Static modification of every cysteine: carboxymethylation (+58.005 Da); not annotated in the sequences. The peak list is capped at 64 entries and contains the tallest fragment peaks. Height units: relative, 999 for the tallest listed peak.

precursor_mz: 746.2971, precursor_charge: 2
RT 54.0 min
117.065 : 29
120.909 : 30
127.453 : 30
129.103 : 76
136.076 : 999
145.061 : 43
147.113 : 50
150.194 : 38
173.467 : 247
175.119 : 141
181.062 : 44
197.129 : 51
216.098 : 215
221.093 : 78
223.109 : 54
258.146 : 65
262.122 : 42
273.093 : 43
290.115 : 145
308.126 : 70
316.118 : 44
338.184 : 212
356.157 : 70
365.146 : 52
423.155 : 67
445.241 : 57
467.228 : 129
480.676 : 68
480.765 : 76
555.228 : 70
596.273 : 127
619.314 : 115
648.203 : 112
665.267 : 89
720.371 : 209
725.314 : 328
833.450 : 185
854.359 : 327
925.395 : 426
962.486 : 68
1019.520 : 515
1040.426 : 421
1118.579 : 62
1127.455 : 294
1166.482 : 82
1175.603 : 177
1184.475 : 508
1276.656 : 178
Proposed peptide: GSYGSDAEEEEYR
Assignment confidence: very strong, 99%
Modified residues: none
Chemical formula: C61H86N16O28
Monoisotopic mass: 1490.5797 Da
Error: -0.1 ppm
Matched intensity: 61%
From protein: Tight junction protein 2 (TJP2, Q9UDY2)
Position in protein: 1155-1167
Neutral mass: 1490.580 Da
Ion assignments: 175.119 (y1+) | 338.184 (y2+) | 467.228 (y3+) | 596.273 (y4+) | 725.314 (y5+) | 854.359 (y6+) | 925.395 (y7+) | 1040.426 (y8+) | 1127.455 (y9+) | 1184.475 (y10+) | 145.061 (b2+) | 308.126 (b3+) | 365.146 (b4+) | 555.228 (y9-H2O++) | 665.267 (y11-H2O++) | 290.115 (b3-H2O+) | 117.065 (a2+) | 221.093 (int YG) | 316.118 (int DAE) | 423.155 (int YGSD) | 136.076 (immonium Y)
Likely co-fragmented peptide: SQTGVGELTTQNTR [z=2] - 216.098 (b2+) | 720.371 (y6+) | 833.450 (y7+) | 1019.520 (y9+) | 1118.579 (y10+) | 1175.603 (y11+) | 1276.656 (y12+)

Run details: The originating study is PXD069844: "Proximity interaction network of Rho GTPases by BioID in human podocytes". Sampled organism(s): Homo sapiens. Peptides were produced with trypsin as the protease. The spectra were recorded on Orbitrap Fusion.